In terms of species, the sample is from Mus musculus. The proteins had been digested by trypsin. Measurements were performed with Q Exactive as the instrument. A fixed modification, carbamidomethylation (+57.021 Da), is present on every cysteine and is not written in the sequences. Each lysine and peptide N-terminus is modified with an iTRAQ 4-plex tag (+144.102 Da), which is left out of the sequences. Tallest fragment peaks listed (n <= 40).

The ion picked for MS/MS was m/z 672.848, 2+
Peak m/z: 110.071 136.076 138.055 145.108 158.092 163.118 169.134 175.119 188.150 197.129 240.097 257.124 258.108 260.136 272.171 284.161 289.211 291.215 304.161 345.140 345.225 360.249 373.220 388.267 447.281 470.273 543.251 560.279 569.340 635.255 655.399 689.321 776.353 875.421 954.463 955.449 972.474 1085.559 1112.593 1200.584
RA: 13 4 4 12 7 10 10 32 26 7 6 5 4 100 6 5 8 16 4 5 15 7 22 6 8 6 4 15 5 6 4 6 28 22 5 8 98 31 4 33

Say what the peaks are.
145.108 -> whole tag, 158.092 -> y1-NH3, 169.134 -> internal-PV-CO, 175.119 -> y1, 197.129 -> internal-PV, 240.097 -> internal-EQ-H2O, 257.124 -> internal-QQ, 258.108 -> internal-EQ, 260.136 -> b1, 284.161 -> internal-PVS, 304.161 -> y2, 345.140 -> internal-SEQ, 345.225 -> a2, 373.220 -> b2, 470.273 -> b3, 543.251 -> y4-NH3, 560.279 -> y4, 569.340 -> b4, 689.321 -> y5, 776.353 -> y6, 875.421 -> y7, 954.463 -> y8-H2O, 955.449 -> y8-NH3, 972.474 -> y8, 1085.559 -> y9

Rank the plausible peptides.
1. DLPVSEQQER (0.99)

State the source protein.
26S proteasome non-ATPase regulatory subunit 13 (Psmd13, Q9WVJ2), residues 187 to 196.

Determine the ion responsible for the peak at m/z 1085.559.
That peak, m/z 1085.559, is y9: the last 9 residues (LPVSEQQER), charge 1+.

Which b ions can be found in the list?
b1, b2, b3 and b4.

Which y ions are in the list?
y1, y2, y4, y5, y6, y7, y8 and y9.